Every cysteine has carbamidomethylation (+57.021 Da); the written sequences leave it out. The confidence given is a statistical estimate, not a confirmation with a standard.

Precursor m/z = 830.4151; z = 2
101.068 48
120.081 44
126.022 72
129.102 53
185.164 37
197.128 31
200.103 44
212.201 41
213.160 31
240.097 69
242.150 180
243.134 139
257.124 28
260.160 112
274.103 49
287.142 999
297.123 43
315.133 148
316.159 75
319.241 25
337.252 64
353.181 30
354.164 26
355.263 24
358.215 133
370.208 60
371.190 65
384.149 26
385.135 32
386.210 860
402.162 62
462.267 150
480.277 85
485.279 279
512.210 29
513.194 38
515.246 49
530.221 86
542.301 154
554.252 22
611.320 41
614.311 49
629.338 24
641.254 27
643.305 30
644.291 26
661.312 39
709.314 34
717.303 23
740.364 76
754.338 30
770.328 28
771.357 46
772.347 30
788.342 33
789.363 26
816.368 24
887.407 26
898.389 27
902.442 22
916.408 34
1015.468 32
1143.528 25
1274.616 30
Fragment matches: 260.160 = y2 +QL, 661.312 = y6, 789.363 = y7 +Q, 902.442 = y8 +L, 1274.616 = y12, 287.142 = b2 +[Acetyl]-ML, 386.210 = b3 +V, 485.279 = b4 +V, 542.301 = b5 +G, 629.338 = b6 +S, 242.150 = y2-H2O, 243.134 = y2-NH3, 370.208 = y3-H2O, 371.190 = y3-NH3, 643.305 = y6-H2O, 644.291 = y6-NH3, 771.357 = y7-H2O, 772.347 = y7-NH3, 611.320 = b6-H2O, 740.364 = b7-H2O, 358.215 = a3, 185.164 = internal-LV-CO, 200.103 = internal-AQ, 213.160 = internal-LV, 257.124 = internal-QQ, 274.103 = internal-GSE, 402.162 = internal-QSDA
Peptide call: [Acetyl]-MLVVGSELQSDAQQL, very high
PTMs: acetylation on the N-terminus
Calculated monoisotopic mass: 1658.8185 Da
Mass error: -1.7 ppm
Matched intensity: 68%
Backbone bonds with an ion: 9 of 14
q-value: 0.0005
Protein: Thymidylate synthase (Tyms, P07607)
Protein positions: 1-15
Protein's organism: Mus musculus
Measured neutral mass: 1658.816 Da

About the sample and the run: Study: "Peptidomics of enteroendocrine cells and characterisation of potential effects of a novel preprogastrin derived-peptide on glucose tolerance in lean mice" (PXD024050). organism=Mus musculus. No protease was added before measurement. What were the spectra measured on? Q Exactive.